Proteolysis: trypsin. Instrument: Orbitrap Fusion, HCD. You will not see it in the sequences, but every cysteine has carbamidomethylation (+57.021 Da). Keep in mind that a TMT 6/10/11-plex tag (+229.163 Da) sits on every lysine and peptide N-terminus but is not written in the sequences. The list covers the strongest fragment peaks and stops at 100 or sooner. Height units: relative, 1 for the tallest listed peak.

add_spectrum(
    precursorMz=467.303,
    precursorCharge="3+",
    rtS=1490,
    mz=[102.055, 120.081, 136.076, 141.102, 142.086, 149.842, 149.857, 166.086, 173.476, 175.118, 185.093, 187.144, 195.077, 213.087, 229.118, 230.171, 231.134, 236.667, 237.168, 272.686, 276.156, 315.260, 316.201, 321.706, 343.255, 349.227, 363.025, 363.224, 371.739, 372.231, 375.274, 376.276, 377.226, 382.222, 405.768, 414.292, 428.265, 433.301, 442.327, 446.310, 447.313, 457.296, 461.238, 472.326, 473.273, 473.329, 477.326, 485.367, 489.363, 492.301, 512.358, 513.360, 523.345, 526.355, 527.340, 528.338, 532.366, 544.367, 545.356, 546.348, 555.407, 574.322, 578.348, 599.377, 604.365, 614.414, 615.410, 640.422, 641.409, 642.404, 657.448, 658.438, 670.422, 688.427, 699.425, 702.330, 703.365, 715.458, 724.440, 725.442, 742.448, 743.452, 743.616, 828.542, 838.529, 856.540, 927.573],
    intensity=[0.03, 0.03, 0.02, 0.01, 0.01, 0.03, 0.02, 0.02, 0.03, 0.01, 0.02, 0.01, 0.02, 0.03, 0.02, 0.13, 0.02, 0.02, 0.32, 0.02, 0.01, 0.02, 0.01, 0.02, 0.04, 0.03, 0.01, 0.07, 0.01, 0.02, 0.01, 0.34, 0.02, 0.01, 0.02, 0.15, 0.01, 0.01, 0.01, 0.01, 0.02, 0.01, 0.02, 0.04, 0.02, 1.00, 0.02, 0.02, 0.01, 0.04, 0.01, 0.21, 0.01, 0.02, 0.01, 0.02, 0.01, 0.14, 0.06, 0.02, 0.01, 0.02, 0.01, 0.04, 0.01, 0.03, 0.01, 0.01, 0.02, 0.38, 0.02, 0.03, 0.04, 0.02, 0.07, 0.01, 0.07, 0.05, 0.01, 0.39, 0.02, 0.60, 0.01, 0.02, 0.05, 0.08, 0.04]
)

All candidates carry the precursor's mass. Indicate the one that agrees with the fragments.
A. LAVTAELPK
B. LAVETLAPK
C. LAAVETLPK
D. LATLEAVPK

B = LAVETLAPK.

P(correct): 0.99
Fragment matches: 473.329: y2 | 743.452: b5 | 725.442: b5-H2O | 642.404: b4 | 376.276: y1 | 237.168: y2++ | 513.360: b3 | 414.292: b2 | 544.367: y3 | 230.171: tag ion | 856.540: b6 | 838.529: b6-H2O | 715.458: a5 | 927.573: b7 | 343.255: b1 | 102.055: Imm-E | 657.448: y4 | 315.260: a1 | 485.367: a3 | 272.686: y3++ | 526.355: y3-H2O | 229.118: int VE | 828.542: a6 | 527.340: y3-NH3 | 640.422: y4-NH3